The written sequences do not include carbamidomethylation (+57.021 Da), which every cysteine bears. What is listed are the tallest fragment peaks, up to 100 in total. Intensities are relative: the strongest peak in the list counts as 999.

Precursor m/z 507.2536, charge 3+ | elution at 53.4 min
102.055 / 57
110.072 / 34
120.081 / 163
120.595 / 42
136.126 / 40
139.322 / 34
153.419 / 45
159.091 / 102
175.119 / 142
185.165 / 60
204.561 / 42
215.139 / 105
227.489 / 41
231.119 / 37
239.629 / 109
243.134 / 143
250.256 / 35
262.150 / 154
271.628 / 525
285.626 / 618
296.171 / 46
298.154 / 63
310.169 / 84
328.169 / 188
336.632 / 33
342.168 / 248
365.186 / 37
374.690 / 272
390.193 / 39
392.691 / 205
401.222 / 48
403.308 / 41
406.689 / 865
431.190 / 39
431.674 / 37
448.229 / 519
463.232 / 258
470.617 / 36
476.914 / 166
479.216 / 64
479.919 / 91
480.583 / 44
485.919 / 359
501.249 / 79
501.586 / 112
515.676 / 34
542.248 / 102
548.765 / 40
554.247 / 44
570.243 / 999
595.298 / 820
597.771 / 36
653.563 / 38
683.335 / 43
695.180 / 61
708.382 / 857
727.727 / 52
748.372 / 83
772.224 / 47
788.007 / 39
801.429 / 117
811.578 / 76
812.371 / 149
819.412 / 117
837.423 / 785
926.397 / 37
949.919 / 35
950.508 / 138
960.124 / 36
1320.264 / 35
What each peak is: 175.119 (y1), 262.150 (y2), 448.229 (y3), 595.298 (y4), 298.154 (y4++), 708.382 (y5), 837.423 (y6), 950.508 (y7), 570.243 (b4), 285.626 (b4++), 683.335 (b5), 342.168 (b5++), 812.371 (b6), 406.689 (b6++), 463.232 (b7++), 819.412 (y6-H2O), 748.372 (b6-CH4SO), 542.248 (a4), 485.919 (precursor-CH4SO+++), 501.249 (precursor-H2O+++), 215.139 (internal-LE-CO), 243.134 (internal-LE), 102.055 (immonium E), 110.072 (immonium H), 120.081 (immonium F), 159.091 (immonium W), 501.586 (precursor-H2O+++ 13C)
Likeliest peptide: M[Oxidation]REHLELFWSR
Confidence: very likely, 90%
Modified residues: oxidation on M1; Calculated monoisotopic mass: 1518.7402 Da; Share of listed intensity explained: 72%; Bond coverage: 7 of 10; Residues the ladder does not order: M1-H4

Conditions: The sample was obtained from Homo sapiens. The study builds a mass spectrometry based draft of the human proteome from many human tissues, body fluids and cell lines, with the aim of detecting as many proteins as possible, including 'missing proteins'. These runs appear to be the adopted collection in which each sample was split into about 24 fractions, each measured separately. The protein sample was treated with trypsin for digestion. Fragmentation = HCD.